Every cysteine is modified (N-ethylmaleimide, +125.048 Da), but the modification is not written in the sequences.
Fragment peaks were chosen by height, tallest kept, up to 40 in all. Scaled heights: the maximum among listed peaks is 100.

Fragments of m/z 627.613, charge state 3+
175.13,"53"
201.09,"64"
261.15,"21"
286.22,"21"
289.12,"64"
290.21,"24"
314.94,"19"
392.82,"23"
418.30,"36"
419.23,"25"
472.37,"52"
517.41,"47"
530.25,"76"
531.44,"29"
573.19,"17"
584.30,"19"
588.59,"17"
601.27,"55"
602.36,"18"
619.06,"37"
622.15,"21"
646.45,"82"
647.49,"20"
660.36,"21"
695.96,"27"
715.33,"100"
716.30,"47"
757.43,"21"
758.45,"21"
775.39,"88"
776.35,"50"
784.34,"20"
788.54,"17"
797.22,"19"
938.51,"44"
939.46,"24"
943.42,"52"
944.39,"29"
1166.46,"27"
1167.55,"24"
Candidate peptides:
  HELQANCYEEVKDR with a sodium ion in place of a proton (+21.982 Da) (unlocalised)	probable, 90%
Interpreted peaks: 175.13 -> y1, 290.21 -> y2, 418.30 -> y3, 517.41 -> y4, 646.45 -> y5, 775.39 -> y6, 938.51 -> y7, 1166.46 -> y8, 797.22 -> y12²⁺, 289.12 -> b2, 530.25 -> b4, 601.27 -> b5, 715.33 -> b6, 943.42 -> b7, 472.37 -> b7²⁺, 757.43 -> y6-H2O, 758.45 -> y6-NH3, 261.15 -> a2, 531.44 -> b4 iso1, 602.36 -> b5 iso1, 647.49 -> y5 iso1, 716.30 -> b6 iso1, 776.35 -> y6 iso1, 939.46 -> y7 iso1, 944.39 -> b7 iso1, 1167.55 -> y8 iso1

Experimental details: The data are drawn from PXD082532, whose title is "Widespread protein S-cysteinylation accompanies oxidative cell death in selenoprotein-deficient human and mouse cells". Species listed for the study: Homo sapiens and Mus musculus. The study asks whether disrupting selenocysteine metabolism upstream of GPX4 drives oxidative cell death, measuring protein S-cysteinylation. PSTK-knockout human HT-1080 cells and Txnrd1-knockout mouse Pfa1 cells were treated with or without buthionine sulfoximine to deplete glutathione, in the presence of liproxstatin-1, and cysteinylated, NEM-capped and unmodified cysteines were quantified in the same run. Recorded for this sample: extract: in-gel tryptic digest. Digestion: trypsin. These are HCD spectra acquired on Orbitrap Fusion Lumos. Fragment m/z values are accurate only to about 0.5.